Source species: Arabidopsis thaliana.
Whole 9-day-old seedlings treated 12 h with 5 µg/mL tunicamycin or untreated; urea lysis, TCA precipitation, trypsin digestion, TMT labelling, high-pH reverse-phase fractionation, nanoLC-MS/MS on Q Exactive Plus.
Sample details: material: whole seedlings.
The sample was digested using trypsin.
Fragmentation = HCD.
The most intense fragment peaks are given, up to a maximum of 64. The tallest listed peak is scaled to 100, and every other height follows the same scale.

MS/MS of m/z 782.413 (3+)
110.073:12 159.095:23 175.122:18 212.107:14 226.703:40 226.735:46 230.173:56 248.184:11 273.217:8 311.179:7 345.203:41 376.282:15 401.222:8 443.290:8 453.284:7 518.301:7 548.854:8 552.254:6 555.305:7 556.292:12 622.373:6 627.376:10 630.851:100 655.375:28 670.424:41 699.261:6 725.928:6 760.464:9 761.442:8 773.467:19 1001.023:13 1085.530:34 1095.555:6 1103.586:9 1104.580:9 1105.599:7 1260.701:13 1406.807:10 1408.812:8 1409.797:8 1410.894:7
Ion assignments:
* 175.122 = y1 +R
* 401.222 = y3 +PE
* 453.284 = y5^2+ +FK(+229.16)
* 1260.701 = y8 +PEE
* 630.851 = y8^2+
* 1001.023 = y14^2+
* 345.203 = b1 +(+229.16)-D
* 655.375 = b4 +PNV
* 1085.530 = b7 +WED
* 627.376 = a4
* 311.179 = int. PNV
* 159.095 = imm(W)
* 230.173 = intact tag
Hits:
  (+229.16)-DPNVWEDPEEFK(+229.16)PER | confident
Mods: a TMT 6/10/11-plex tag on the N-terminus and a TMT 6/10/11-plex tag on K12; Elemental formula: C100[13C]8H159N23[15N]2O33; Monoisotopic mass: 2344.1741 Da; Measured neutral mass: 2344.217 Da; Residues whose order the peaks leave open: P2-V4, W5-D7, P8-E10, F11-K12, P13-E14